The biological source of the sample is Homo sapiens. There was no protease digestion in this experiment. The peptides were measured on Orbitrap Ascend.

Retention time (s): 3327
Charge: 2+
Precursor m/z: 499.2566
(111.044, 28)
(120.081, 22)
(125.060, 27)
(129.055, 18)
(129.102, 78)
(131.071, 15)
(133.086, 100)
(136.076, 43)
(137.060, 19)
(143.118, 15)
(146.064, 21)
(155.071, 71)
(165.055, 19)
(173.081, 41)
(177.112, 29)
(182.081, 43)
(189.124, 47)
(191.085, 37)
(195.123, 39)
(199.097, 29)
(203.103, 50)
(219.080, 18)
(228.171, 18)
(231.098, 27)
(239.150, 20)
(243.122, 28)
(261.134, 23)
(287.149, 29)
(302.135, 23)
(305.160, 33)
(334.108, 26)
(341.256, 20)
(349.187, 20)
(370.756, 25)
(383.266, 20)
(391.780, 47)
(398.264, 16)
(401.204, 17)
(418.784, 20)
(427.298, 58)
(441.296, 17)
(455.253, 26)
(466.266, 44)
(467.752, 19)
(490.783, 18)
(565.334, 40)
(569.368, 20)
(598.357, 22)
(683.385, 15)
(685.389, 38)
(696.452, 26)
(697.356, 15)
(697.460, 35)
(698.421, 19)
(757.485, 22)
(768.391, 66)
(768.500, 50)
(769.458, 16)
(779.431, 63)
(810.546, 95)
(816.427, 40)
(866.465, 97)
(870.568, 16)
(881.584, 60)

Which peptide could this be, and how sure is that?
MSDVVKGVY
ID confidence: near certain

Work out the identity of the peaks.
136.076 Imm-Y
182.081 y1
191.085 a2
219.080 b2
302.135 int SDV
334.108 b3
401.204 int SDVV
466.266 y4
565.334 y5
779.431 y7
816.427 b8
866.465 y8
Likely co-fragmented peptide: KLVKEVIAV/2 at m/z 499.83, with y2 189.124, b3 341.256, b6 697.460, y7 757.485, b7 810.546, y8 870.568, b8 881.584